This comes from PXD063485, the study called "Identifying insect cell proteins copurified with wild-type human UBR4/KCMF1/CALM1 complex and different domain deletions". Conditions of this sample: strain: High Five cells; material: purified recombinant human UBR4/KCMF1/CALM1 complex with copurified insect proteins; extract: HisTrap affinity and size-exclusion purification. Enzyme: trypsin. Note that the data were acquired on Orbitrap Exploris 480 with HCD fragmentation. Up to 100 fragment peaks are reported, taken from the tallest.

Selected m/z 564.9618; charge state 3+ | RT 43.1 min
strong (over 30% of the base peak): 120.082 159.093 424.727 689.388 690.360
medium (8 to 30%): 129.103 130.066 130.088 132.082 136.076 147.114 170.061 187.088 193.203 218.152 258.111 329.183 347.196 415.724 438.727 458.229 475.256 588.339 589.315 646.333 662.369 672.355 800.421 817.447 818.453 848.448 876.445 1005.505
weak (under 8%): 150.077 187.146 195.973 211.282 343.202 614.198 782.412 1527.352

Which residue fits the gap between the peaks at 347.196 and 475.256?
Peak-to-peak difference 128.060; matches glutamine (Q), residue mass 128.059.

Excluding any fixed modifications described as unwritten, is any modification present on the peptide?
No, none to report.

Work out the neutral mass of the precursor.
1691.864 Da, from (m/z − 1.00728) × 3.

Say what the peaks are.
147.114 → y1
218.152 → y2
347.196 → y3
475.256 → y4
588.339 → y5
689.388 → y6
817.447 → y7
589.315 → b5
690.360 → b6
876.445 → b7
438.727 → b7++
129.103 → y1-H2O
130.088 → y1-NH3
329.183 → y3-H2O
458.229 → y4-NH3
800.421 → y7-NH3
187.088 → b2-H2O
672.355 → b6-H2O
662.369 → a6
848.448 → a7
258.111 → int. QE
343.202 → int. QTL
120.082 → imm. F
159.093 → imm. W

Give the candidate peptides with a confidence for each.
FGRLDTWQTLQEAK (99%)

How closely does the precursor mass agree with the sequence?
Theoretical m/z = 564.9616, thus error = +0.3 ppm.

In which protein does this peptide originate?
Extended synaptotagmin-2-A isoform X1 (LOC113492714, A0A7E5VCV0), residues 400 to 413.